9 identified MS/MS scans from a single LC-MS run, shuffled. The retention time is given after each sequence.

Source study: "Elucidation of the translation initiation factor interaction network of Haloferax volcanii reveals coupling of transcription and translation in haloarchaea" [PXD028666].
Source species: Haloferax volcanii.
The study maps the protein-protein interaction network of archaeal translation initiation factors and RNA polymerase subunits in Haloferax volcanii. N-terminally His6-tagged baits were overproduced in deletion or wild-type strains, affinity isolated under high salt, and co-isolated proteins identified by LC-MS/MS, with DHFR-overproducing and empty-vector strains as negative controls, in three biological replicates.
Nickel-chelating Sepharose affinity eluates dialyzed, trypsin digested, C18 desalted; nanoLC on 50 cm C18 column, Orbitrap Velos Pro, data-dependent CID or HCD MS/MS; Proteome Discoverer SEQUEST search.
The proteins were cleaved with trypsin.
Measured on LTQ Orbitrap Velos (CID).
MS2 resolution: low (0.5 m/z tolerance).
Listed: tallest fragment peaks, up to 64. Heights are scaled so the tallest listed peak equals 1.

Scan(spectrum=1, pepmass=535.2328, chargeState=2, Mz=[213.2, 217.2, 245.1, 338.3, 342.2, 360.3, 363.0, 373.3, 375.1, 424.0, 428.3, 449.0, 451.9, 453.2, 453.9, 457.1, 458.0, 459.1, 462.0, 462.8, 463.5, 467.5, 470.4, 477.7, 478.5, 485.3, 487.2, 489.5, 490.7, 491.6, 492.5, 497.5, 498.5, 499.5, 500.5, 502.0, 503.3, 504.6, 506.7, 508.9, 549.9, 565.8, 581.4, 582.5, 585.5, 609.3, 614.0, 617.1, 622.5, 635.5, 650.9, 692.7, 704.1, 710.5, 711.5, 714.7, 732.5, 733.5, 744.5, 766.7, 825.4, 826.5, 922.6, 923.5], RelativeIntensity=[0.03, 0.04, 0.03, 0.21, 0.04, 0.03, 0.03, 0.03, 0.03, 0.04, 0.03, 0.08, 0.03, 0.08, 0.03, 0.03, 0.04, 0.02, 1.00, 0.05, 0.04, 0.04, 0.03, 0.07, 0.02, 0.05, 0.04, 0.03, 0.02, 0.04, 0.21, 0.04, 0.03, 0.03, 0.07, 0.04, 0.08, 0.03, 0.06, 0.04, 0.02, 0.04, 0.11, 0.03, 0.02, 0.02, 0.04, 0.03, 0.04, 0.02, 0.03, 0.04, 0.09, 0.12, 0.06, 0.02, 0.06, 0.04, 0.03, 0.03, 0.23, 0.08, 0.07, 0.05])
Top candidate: FPDENEYR (high, 99%)
Matched peaks:
  462.0 y7²⁺
  825.4 y6
  338.3 y2
  710.5 y5
  581.4 y4
  826.5 y6+i
  922.6 y7
  732.5 b6
  711.5 y5+i
  923.5 y7+i
  467.5 y3
  342.2 b3-H2O
  217.2 a2
  489.5 b4
  360.3 b3
  582.5 y4+i
RT (min): 38.4

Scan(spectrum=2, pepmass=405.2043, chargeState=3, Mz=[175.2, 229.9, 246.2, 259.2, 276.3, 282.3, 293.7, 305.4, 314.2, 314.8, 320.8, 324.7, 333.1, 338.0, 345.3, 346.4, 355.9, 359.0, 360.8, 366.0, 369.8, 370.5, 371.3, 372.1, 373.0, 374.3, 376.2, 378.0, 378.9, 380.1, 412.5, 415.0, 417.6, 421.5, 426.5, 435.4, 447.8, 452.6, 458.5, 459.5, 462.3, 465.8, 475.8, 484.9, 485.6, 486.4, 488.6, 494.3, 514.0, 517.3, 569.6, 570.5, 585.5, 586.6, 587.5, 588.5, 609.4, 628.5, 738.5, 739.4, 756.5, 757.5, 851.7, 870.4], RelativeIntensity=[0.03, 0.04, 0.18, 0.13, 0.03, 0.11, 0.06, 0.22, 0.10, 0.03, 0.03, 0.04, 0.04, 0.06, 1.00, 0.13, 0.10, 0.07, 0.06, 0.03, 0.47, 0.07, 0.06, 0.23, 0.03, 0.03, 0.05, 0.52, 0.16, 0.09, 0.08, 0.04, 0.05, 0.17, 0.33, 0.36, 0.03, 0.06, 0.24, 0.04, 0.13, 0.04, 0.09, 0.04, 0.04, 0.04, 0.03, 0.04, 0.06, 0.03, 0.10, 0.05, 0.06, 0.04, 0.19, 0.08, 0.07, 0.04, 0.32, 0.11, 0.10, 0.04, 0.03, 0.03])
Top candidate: EAHAAM(+15.99)ELVAR (high, 98%)
Matched peaks:
  345.3 y3
  369.8 b7-H2O²⁺
  435.4 b8²⁺
  426.5 b8-H2O²⁺
  738.5 b7-H2O
  458.5 y4
  305.4 b6-H2O²⁺
  587.5 y5
  246.2 y2
  462.3 b5-H2O
  739.4 b7-H2O+i
  314.2 b6²⁺
  756.5 b7
  475.8 b9-H2O²⁺
  588.5 y5+i
  484.9 b9²⁺
  757.5 b7+i
  459.5 y4+i
  175.2 y1
RT (min): 27.5

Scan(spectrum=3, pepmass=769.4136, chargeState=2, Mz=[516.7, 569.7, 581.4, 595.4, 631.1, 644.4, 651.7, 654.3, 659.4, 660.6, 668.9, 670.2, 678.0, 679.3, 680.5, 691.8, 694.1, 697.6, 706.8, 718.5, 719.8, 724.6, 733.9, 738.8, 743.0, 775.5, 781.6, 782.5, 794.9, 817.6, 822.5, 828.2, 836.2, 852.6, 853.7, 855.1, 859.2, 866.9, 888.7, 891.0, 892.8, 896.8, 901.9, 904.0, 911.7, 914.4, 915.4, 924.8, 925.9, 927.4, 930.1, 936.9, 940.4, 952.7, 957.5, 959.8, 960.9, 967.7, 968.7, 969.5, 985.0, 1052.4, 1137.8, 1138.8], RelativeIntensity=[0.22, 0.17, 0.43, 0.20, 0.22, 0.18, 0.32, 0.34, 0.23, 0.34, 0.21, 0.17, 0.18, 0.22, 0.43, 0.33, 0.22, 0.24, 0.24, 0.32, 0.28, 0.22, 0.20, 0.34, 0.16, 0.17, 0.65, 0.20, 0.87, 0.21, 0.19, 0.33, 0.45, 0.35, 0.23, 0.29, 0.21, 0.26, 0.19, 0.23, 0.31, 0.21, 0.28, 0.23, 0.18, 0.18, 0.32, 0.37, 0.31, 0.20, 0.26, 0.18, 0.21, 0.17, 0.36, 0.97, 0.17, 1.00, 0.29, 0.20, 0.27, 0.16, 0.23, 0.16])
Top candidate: VTSLGLDATVTSFAR (high, 99%)
Matched peaks:
  967.7 y9
  781.6 y7
  581.4 y5
  680.5 y6
  852.6 y8
  968.7 y9+i
  1137.8 y11
  853.7 y8+i
  782.5 y7+i
  1138.8 y11+i
RT (min): 99.3

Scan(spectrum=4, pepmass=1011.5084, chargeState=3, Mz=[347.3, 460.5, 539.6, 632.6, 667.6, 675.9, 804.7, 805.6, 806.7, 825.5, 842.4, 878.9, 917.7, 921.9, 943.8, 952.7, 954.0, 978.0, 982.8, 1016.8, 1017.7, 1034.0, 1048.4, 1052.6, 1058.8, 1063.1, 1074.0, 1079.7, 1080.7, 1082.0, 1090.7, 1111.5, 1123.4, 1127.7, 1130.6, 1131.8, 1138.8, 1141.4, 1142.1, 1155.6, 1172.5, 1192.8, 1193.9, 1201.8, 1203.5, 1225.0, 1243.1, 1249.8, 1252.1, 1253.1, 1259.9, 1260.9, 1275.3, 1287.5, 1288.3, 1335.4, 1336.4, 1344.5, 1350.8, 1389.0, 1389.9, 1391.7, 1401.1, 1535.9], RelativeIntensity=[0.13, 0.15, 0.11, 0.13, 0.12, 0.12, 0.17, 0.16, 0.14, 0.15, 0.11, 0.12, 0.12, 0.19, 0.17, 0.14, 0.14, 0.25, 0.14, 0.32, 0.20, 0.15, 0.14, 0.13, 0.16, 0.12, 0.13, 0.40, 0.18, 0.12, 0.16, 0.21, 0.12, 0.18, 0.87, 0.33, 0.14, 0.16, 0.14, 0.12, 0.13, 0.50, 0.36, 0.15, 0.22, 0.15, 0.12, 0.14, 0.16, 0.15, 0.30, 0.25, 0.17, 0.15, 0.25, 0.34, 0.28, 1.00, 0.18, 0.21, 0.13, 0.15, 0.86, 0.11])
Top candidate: GIVESVTHQQLGTFFEENPDTATAIISK (high, 99%)
Matched peaks:
  1130.6 y11
  1192.8 b11
  1079.7 b10
  1193.9 b11+i
  1131.8 y11+i
  1016.8 y10
  1259.9 y12
  1260.9 y12+i
  1389.0 y13
  1017.7 y10+i
  1080.7 b10+i
  1350.8 b13
  804.7 y8
  1252.1 b23²⁺
  1287.5 b24²⁺
  1225.0 y22²⁺
  460.5 y4
  1249.8 b12
  632.6 y6
  1389.9 y13+i
  347.3 y3
  1535.9 y14
  842.4 y15²⁺
RT (min): 118.1

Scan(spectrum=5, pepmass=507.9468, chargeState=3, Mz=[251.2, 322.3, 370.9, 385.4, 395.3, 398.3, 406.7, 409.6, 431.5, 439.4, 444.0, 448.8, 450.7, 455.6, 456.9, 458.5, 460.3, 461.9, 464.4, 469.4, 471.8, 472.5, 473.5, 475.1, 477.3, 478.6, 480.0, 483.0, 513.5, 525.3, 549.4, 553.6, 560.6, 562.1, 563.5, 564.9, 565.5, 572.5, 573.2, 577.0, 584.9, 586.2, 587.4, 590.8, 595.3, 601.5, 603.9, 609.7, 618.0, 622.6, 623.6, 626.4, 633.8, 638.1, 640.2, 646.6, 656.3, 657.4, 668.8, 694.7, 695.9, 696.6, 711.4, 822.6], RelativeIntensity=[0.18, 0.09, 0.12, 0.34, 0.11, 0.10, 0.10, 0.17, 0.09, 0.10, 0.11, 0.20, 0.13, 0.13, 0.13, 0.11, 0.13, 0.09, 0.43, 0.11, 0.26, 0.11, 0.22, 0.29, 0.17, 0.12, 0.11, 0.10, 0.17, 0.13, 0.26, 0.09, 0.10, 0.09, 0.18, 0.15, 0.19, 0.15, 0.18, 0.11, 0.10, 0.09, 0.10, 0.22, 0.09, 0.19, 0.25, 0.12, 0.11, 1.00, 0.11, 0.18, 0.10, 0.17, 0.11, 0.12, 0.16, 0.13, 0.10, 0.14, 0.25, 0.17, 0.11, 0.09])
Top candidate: MFDKSTWIKLPR (high, 99%)
Matched peaks:
  622.6 y10²⁺
  464.4 y11³⁺
  385.4 y3
  251.2 a2
  513.5 y4
RT (min): 80.4

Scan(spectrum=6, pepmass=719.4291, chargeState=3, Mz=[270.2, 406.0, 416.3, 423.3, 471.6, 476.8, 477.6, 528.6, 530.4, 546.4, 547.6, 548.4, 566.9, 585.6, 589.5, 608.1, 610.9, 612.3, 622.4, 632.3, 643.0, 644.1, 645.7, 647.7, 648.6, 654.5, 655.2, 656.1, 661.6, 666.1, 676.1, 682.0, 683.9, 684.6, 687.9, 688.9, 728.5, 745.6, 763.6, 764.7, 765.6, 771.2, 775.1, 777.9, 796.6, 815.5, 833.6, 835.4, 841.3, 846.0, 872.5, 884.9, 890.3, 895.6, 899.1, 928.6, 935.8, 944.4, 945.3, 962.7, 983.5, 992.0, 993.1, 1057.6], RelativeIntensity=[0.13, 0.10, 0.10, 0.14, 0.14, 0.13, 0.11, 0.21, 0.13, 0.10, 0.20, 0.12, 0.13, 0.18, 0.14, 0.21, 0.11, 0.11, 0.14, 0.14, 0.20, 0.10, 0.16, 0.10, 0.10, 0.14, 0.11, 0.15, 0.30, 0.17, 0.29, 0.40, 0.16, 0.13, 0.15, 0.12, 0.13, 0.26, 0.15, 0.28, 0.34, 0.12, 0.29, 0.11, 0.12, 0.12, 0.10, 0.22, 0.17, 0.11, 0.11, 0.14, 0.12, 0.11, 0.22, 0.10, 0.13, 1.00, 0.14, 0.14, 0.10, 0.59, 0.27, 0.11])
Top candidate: IRPLKGVHQVRLAVVEADR (fairly high, 95%)
Matched peaks:
  944.4 y17²⁺
  992.0 b18²⁺
  682.0 y18³⁺
  775.1 y14²⁺
  643.0 b11²⁺
  270.2 b2
  872.5 y8
  895.6 y16²⁺
RT (min): 54.0

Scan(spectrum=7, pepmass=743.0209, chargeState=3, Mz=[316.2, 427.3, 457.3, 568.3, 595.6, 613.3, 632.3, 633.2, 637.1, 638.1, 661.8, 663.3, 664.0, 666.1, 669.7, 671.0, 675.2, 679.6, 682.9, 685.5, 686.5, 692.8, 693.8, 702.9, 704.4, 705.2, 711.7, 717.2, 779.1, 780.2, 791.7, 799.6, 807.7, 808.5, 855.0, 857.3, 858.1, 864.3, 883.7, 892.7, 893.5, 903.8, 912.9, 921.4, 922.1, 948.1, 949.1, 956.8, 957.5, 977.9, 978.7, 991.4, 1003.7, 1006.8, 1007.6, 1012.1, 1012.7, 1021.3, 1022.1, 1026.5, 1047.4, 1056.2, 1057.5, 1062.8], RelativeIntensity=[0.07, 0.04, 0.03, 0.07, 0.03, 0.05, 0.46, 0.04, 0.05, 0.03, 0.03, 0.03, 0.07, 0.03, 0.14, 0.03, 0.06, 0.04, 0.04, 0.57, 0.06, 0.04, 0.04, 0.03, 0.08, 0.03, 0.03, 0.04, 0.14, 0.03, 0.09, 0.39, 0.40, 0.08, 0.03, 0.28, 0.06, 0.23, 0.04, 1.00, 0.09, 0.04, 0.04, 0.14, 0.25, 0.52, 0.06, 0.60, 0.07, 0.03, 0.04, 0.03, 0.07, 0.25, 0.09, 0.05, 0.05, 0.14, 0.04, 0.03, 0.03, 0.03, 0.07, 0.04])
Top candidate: WEQGEEVPHVVNFEDRTR (high, 99%)
Matched peaks:
  892.7 y15²⁺
  956.8 y16²⁺
  685.5 y11²⁺
  799.6 y13²⁺
  864.3 y14²⁺
  1021.3 y17²⁺
  316.2 b2
  568.3 y9²⁺
  702.9 b12²⁺
RT (min): 69.3

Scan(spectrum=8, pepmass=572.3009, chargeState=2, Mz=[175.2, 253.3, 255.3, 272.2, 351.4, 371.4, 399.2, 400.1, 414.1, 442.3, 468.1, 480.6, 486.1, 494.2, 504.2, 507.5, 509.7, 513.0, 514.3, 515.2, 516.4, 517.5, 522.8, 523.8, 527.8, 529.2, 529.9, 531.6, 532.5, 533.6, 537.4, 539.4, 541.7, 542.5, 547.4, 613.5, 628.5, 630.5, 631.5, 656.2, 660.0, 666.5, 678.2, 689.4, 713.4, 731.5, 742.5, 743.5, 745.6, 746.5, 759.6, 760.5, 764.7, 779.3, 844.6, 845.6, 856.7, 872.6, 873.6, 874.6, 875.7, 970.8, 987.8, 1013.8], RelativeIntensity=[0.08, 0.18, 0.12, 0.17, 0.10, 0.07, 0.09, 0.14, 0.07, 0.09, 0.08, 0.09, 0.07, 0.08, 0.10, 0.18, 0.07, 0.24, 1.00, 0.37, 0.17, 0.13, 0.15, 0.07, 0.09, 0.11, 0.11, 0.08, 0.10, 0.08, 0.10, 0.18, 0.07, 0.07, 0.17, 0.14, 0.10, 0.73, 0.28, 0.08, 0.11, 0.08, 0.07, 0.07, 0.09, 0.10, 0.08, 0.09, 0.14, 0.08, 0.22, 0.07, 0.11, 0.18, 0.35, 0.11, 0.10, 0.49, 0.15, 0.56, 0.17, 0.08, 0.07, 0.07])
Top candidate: IREDNMLPR (high, 99%)
Matched peaks:
  514.3 b4
  630.5 y5
  874.6 y7
  872.6 b7
  515.2 b4+i
  631.5 y5+i
  759.6 b6
  253.3 b2-NH3
  516.4 y4
  875.7 y7+i
  272.2 y2
  873.6 b7+i
  745.6 y6
  255.3 y2-NH3
  628.5 b5
  399.2 b3
  746.5 y6+i
  742.5 b6-NH3
  175.2 y1
  371.4 a3
  760.5 b6+i
RT (min): 38.6

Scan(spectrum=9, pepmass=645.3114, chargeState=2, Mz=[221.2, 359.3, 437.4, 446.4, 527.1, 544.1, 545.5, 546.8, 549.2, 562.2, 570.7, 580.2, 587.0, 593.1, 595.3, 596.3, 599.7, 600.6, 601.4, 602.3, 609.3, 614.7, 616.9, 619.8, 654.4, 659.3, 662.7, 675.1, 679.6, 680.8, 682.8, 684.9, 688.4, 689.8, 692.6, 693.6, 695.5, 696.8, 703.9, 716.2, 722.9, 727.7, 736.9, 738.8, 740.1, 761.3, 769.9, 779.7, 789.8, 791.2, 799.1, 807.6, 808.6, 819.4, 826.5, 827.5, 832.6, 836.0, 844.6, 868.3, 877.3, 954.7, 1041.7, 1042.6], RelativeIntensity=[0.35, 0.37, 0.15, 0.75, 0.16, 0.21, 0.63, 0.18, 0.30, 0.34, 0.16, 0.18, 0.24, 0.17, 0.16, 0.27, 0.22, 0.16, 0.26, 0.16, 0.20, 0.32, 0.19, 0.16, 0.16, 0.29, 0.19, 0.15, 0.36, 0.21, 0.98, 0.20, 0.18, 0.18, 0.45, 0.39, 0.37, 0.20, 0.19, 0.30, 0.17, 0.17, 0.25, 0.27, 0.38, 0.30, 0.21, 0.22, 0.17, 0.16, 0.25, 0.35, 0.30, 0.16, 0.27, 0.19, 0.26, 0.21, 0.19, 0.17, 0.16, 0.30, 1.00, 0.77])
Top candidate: TFSFDFVSSPR (high, 99%)
Matched peaks:
  1041.7 y9
  1042.6 y9+i
  446.4 y4
  545.5 y5
  692.6 y6
  359.3 y3
  221.2 a2
  807.6 y7
  954.7 y8
  826.5 b7-H2O
  844.6 b7
RT (min): 101.6